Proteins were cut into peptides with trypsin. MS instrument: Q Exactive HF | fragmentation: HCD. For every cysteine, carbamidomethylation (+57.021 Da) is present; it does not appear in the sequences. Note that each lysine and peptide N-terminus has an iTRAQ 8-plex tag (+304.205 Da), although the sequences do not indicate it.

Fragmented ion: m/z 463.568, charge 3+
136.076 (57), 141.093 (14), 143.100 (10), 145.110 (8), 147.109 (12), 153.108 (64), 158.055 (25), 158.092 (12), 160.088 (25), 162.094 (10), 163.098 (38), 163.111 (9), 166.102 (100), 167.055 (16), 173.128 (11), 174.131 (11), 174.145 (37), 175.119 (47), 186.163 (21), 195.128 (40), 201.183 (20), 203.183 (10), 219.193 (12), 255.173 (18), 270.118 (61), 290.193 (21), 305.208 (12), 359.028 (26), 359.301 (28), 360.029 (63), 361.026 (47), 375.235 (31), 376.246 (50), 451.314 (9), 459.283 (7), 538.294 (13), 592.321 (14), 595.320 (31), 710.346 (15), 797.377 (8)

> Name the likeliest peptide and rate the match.
ATDSN[Deamidated]GYSIR
Match confidence: 95%

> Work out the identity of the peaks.
136.076 -> immonium Y; 158.092 -> y1-NH3; 175.119 -> y1; 375.235 -> y3; 376.246 -> b1; 459.283 -> b2-H2O; 538.294 -> y4; 592.321 -> b3; 595.320 -> y5; 710.346 -> y6; 797.377 -> y7